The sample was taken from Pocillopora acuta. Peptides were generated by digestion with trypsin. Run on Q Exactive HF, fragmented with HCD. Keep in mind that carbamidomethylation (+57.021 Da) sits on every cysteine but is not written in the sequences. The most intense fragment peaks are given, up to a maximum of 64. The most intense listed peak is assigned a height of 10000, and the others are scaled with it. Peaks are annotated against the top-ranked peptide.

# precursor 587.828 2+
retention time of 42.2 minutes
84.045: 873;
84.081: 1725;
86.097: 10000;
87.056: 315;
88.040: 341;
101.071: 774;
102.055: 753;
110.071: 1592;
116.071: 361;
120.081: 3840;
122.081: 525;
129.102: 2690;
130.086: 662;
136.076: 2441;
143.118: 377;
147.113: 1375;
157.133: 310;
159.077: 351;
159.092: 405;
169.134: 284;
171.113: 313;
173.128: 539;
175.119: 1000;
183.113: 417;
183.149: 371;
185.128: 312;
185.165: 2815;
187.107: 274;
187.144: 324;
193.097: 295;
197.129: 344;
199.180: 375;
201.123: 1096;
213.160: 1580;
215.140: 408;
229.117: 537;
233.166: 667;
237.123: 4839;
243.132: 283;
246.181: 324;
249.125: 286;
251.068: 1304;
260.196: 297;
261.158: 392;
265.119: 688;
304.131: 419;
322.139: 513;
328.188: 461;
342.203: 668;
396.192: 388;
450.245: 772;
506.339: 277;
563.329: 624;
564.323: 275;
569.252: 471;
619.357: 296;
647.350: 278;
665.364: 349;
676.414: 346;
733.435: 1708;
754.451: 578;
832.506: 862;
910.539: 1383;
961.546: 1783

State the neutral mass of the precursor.
Multiplying (m/z − 1.00728) by 2 gives a neutral mass of 1173.641 Da.

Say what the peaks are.
147.113: y1 +K
246.181: y2 +V
506.339: y4 +FL
754.451: y6 +TF
910.539: y8 +GV
265.119: b2 +TY
322.139: b3 +G
129.102: y1-H2O
130.086: y1-NH3
304.131: b3-H2O
237.123: a2
173.128: internal VT-CO
183.113: internal VT-H2O
185.165: internal LV-CO
201.123: internal VT
213.160: internal LV
233.166: internal FL-CO
249.125: internal TF
261.158: internal FL
396.192: internal TFF
84.081: imm(K-NH3)
86.097: imm(L/I)
120.081: imm(F)
136.076: imm(Y)

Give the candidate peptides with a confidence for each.
1) TYGVTFFLVK, 99%

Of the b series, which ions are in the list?
b2 and b3.

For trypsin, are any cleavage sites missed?
It has none.

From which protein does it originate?
Talin-2 (PMEA_00035226, A0AAU9WAR7, Pocillopora meandrina), residues 256 to 265.